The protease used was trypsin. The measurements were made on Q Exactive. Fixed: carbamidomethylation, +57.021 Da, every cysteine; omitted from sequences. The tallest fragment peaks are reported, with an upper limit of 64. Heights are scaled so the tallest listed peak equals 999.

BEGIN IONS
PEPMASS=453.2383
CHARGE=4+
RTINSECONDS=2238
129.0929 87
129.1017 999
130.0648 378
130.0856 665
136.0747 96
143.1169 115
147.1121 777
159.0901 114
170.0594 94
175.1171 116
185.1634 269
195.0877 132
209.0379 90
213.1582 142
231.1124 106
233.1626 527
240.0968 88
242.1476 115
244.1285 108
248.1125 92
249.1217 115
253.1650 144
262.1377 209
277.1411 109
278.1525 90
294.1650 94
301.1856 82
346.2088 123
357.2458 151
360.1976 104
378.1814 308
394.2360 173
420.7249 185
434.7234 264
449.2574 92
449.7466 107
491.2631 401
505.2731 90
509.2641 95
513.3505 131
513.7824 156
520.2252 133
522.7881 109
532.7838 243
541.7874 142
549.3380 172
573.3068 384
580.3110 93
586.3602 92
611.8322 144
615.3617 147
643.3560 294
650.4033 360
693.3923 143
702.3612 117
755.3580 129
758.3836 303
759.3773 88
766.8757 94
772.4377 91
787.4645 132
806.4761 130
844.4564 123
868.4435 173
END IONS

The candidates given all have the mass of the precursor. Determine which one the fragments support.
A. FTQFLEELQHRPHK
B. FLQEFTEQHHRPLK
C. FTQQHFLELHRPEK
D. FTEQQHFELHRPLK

FLQEFTEQHHRPLK, choice B.

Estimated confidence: 99%
Fragment annotation: {"129.10": "y_1-18", "130.09": "y_1-17", "147.11": "y_1", "233.16": "a_2", "357.25": "y_3", "394.24": "y_6^2+", "449.75": "y_7-17^2+", "513.35": "y_4", "513.78": "y_8-18^2+", "522.79": "y_8^2+", "573.31": "y_9^2+", "650.40": "y_5", "702.36": "y_11-18^2+", "766.88": "b_12-18^2+", "787.46": "y_6"}